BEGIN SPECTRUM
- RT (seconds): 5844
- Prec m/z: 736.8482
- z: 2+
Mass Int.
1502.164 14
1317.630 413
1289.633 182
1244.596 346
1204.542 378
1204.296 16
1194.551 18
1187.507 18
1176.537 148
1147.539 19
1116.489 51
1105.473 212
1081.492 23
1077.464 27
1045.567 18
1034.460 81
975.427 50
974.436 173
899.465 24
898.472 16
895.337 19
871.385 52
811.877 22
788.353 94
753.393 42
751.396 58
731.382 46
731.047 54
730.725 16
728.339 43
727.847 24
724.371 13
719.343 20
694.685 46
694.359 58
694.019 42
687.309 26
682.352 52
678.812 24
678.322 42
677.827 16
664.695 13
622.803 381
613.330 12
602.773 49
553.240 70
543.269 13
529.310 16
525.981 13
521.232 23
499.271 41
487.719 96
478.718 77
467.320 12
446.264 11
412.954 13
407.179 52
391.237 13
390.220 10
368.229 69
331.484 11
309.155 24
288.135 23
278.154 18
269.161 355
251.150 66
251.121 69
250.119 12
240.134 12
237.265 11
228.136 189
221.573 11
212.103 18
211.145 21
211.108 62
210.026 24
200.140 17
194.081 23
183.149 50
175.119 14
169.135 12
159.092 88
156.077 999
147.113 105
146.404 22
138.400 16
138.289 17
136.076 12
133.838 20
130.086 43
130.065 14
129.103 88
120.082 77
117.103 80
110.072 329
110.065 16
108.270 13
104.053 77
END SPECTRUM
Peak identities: 156.077 y1 +H, 269.161 y2 +I, 368.229 y3 +V, 499.271 y4 +M, 687.309 b6, 788.353 b7 +T, 974.436 b8 +W, 487.719 b8^2, 1105.473 b9 +M, 553.240 b9^2, 1204.542 b10 +V, 602.773 b10^2, 1317.630 b11 +I, 251.150 y2-18, 478.718 b8-18^2, 1187.507 b10-17, 1289.633 a11, 727.847 parent-18^2, 728.339 parent-17^2, 288.135 internal-TW, 104.053 imm(M), 110.072 imm(H), 159.092 imm(W)
Shortlist:
  RNSAEETWMVIH	0.90
Molecular formula: C63H97N19O20S
Calculated monoisotopic mass: 1471.6878 Da
Bond coverage: 6 of 11
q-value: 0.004
Species: Mus musculus
Order not shown by the fragments: R1-E6

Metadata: The sample under study is from Mus musculus. Conditions of this sample: material: primary hepatocytes; genotype: liver-specific Cluh knockout. Digested with trypsin. Instrument: Q Exactive, HCD.